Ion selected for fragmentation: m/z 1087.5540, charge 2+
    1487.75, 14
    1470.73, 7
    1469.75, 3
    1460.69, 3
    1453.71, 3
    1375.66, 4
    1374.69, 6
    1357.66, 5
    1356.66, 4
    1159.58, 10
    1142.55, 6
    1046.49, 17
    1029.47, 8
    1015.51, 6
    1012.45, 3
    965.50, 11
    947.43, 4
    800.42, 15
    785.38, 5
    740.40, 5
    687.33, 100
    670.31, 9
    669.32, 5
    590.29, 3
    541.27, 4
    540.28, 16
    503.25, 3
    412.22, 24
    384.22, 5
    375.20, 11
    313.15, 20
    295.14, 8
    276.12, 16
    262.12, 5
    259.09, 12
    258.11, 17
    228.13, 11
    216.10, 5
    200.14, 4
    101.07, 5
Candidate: NFLAGSQDNVISQIPSQVQE
Assignment confidence: fairly high
Calculated monoisotopic mass: 2173.0651 Da | Precursor mass error: +13.0 ppm | Share of listed intensity explained: 85% | Peptide ends: one end was not made by the enzyme | Order not shown by the fragments: N1-F2, L3-N9, S12-Q13, P15-S16, Q17-V18, Q19-E20
Marked peaks:
687.33	y6
412.22	int PSQV
313.15	int PSQ
1046.49	b10
258.11	y2-H2O
276.12	y2
540.28	int PSQVQ
800.42	y7
1487.75	b14
259.09	y2-NH3
228.13	int QV
1159.58	b11
670.31	y6-NH3
295.14	int PSQ-H2O
1029.47	b10-NH3
1470.73	b14-NH3
1142.55	b11-NH3
1015.51	y9
1357.66	b13-NH3
216.10	int SQ
101.07	imm. Q
262.12	b2
669.32	y6-H2O
1356.66	b13-H2O
200.14	int QV-CO
947.43	b9
1469.75	b14-H2O
503.25	y4

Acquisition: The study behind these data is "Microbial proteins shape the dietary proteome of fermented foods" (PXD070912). Recorded for this sample: material: tempeh; extract: SDS lysate, S-Trap tryptic peptides. Digestion: trypsin. Tandem mass spectra were obtained on Orbitrap Exploris 480 by means of HCD fragmentation.